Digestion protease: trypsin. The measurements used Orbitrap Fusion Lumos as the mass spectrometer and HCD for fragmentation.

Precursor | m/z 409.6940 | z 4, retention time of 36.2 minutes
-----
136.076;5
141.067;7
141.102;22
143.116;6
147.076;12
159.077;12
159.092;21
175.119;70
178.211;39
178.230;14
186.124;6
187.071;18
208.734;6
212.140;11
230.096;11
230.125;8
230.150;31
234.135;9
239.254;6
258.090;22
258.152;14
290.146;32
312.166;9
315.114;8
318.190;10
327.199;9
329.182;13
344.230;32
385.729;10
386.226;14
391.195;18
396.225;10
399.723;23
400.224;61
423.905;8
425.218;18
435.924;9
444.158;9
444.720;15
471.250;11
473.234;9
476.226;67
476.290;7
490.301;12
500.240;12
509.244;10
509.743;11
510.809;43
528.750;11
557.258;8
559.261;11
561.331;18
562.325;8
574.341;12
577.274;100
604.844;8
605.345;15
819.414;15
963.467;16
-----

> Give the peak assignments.
- 159.092: imm W
- 175.119: y1
- 212.140: b2-H2O
- 230.150: b2
- 290.146: y2
- 315.114: internal PC(cam)G
- 327.199: b3
- 444.158: internal PC(cam)GE
- 444.720: y6-H2O²⁺
- 473.234: y7-H2O²⁺
- 476.226: y3
- 559.261: y4-H2O
- 577.274: y4
- 819.414: y5
- 963.467: y7

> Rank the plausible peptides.
KTPC(cam)GEGSK(gg)TWDR, 99%

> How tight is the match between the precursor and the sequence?
Error in ppm: -0.1 (calculated m/z 409.6941).

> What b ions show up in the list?
b2 and b3.